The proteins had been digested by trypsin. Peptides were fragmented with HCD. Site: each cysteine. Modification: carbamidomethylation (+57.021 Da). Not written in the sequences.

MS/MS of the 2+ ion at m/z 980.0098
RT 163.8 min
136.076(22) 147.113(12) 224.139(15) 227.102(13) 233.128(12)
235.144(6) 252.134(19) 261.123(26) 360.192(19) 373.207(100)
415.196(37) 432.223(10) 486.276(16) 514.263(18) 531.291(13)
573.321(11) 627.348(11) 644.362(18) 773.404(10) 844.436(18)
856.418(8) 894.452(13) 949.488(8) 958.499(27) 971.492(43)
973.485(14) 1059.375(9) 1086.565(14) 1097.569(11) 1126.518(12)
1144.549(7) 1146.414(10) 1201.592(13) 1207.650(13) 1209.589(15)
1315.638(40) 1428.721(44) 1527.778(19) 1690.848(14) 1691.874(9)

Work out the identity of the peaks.
136.076 → immonium Y
147.113 → y1
227.102 → internal PE
233.128 → internal PY-CO
252.134 → b2-NH3
261.123 → internal PY
360.192 → internal PYV
373.207 → y3
415.196 → b3-NH3
432.223 → b3
514.263 → b4-NH3
531.291 → b4
573.321 → y5
627.348 → b5-NH3
644.362 → y6
773.404 → y7
844.436 → y8
856.418 → b7-NH3
894.452 → y16²⁺
971.492 → prec-NH3²⁺
973.485 → y9
1086.565 → y10
1097.569 → b9-H2O
1201.592 → y11
1315.638 → b11
1428.721 → y13
1527.778 → y14
1690.848 → y15

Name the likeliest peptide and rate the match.
[+43.0058]-KPYVLNDLEAEASLPEK 99%

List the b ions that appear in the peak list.
b3, b4 and b11.

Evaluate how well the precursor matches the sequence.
+2.7 ppm, based on a calculated m/z of 980.0071.

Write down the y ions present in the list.
y1, y3, y5, y6, y7, y8, y9, y10, y11, y13, y14, y15 and y16.